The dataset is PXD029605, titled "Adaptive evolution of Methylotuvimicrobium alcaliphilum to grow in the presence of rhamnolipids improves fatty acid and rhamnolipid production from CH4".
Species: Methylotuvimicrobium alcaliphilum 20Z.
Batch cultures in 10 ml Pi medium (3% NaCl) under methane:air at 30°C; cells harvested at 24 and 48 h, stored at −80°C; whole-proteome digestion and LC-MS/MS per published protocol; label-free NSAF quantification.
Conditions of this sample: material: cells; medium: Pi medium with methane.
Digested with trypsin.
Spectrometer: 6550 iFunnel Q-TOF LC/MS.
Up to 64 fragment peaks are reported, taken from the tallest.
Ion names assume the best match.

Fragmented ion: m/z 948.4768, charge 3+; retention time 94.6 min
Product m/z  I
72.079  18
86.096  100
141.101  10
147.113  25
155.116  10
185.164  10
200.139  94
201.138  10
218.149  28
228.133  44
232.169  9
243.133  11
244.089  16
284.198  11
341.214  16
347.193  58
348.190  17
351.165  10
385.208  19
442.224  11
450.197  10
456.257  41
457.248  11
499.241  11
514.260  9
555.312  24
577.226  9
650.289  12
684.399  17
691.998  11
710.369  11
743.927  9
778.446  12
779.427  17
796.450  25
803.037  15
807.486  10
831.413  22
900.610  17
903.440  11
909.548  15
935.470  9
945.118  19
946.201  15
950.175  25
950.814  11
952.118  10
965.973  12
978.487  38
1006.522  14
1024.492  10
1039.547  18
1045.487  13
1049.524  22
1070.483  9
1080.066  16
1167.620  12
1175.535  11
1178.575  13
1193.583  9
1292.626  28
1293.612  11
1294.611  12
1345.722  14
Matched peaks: immonium V 72.079, immonium L/I 86.096, y(1) 147.113, a(2) 200.139, y(2) 218.149, b(2) 228.133, LE internal 243.133, GLL internal 284.198, b(3) 341.214, y(3) 347.193, GVDI internal 385.208, b(5) 555.312, b(8)-H2O 778.446, b(8)-NH3 779.427, b(8) 796.450, y(7) 831.413, y(16)²⁺ 903.440, b(9) 909.548, y(8) 978.487, y(18)²⁺ 1024.492, y(9) 1049.524, b(11) 1167.620, y(10) 1178.575, y(11) 1292.626
Best match: NILDVAGLLEEGVDINEAFDQQIEAK 99%
Monoisotopic mass: 2842.4236 Da
Precursor error: -5.3 ppm
Explained intensity: 56%
Cleavages seen: 15 of 25
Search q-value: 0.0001